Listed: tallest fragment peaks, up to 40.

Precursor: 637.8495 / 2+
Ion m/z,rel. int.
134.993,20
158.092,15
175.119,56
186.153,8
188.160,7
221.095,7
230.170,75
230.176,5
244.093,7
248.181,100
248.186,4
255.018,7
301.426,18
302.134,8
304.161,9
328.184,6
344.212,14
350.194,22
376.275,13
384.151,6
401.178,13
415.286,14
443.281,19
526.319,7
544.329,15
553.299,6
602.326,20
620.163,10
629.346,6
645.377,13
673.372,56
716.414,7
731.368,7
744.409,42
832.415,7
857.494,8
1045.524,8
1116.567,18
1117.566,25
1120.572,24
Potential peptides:
* [TMT6plex]-GGVTEALNER 99%
Formula: C50[13C]4H92N15[15N]O19
Mass error: +1.2 ppm
Protein match: Serine/threonine-protein kinase RIO3 (Riok3, Q9DBU3)
Identified fragments: 175.12 y1, 304.16 y2, 602.33 y5, 731.37 y6, 832.42 y7, 344.21 b2, 443.28 b3, 544.33 b4, 673.37 b5, 744.41 b6, 857.49 b7, 158.09 y1-NH3, 401.18 y3-NH3, 526.32 b4-H2O, 415.29 a3, 645.38 a5, 716.41 a6, 244.09 internal NE, 302.13 internal TEA, 230.17 whole tag

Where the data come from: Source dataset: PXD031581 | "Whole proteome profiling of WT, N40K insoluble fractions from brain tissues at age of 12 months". The sample originates from Mus musculus. The sample: run type: fraction series; material: hippocampus; time: 12 months of age; extract: RIPA-insoluble fraction (8 M urea, 2% SDS); tmt mix: wild type and N40K transgenic; fraction: 29. Enzyme: trypsin. For these measurements the instrument was Q Exactive HF and fragmentation was done by HCD.